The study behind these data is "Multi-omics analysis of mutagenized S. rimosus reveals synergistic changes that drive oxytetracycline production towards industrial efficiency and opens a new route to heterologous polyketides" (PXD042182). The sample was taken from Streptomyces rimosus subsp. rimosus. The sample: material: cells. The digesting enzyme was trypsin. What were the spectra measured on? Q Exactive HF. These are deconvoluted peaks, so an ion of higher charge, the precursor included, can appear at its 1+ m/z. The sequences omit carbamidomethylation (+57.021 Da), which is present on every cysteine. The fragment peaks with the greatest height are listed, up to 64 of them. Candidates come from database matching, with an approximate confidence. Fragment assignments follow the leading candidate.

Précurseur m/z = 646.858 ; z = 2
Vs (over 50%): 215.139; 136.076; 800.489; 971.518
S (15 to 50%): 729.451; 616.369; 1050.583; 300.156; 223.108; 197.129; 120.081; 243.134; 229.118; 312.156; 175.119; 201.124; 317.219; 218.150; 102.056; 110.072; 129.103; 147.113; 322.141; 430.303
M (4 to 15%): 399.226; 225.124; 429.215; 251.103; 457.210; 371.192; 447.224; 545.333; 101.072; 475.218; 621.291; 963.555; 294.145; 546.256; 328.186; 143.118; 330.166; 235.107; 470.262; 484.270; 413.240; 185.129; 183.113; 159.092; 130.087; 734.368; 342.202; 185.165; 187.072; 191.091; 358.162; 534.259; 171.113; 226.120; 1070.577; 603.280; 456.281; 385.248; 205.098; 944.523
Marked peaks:
147.11 → y1
218.15 → y2
317.22 → y3
430.30 → y4
545.33 → y5
616.37 → y6
729.45 → y7
800.49 → y8
963.56 → y9
1050.58 → y10
243.13 → b2
330.17 → b3
129.10 → y1-H2O
130.09 → y1-NH3
201.12 → y2-NH3
225.12 → b2-H2O
312.16 → b3-H2O
475.22 → b4-H2O
546.26 → b5-H2O
102.06 → a1
215.14 → a2
143.12 → int VA-CO
171.11 → int VA
185.13 → int AL
187.07 → int AD
223.11 → int SY-CO
229.12 → int DI
235.11 → int YA
251.10 → int SY
300.16 → int LAD
322.14 → int SYA
328.19 → int DIV
371.19 → int ALAD
399.23 → int ADIV
413.24 → int LADI
136.08 → imm Y
Likeliest peptide: ELSYALADIVAK - almost certain, 99%
PTMs: none; Monoisotopic mass: 1291.7024 Da; Explained intensity: 71%; Backbone bonds with an ion: 10 of 11; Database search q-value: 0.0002; Protein's organism: Streptomyces rimosus; Neutral mass: 1291.701 Da; Residues whose order the peaks leave open: E1-L2